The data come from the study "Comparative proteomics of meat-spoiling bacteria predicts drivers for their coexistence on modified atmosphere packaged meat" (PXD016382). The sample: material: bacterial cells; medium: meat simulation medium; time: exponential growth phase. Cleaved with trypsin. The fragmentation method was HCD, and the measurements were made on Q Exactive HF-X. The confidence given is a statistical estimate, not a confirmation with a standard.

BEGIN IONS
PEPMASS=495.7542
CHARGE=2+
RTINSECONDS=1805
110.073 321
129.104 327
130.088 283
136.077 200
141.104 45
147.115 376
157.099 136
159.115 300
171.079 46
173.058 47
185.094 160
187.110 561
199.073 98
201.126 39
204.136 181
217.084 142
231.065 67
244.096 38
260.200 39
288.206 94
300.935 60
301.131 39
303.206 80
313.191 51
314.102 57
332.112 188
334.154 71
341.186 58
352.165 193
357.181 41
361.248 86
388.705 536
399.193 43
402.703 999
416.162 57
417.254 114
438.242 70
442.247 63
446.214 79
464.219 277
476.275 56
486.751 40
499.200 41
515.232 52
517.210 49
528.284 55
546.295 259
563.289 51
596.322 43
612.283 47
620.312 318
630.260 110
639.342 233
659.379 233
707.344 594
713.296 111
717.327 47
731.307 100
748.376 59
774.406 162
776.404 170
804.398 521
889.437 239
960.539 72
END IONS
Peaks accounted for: y1 +K = 147.115, y2 +I = 260.200, y3 +T = 361.248, y4 +D = 476.275, y5 +Y = 639.342, y6 +H = 776.404, y6^2 = 388.705, y7^2 +V = 438.242, b3 +DVH = 352.165, b4 +Y = 515.232, b5 +D = 630.260, b6 +T = 731.307, y1-H2O = 129.104, y1-NH3 = 130.088, b3-H2O = 334.154, b6-H2O = 713.296, a2 = 187.110, p-H2O^2 = 486.751, HYD internal = 416.162, HYDT internal = 517.210, Imm-H = 110.073, Imm-Y = 136.077
Interpretation: DVHYDTIK (99%)
Monoisotopic mass: 989.4818 Da; Precursor error: +12.1 ppm; Intensity explained: 39%; Backbone bonds with an ion: 7 of 7; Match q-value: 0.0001; Measured neutral mass: 989.494 Da; Stretches of unproven order: none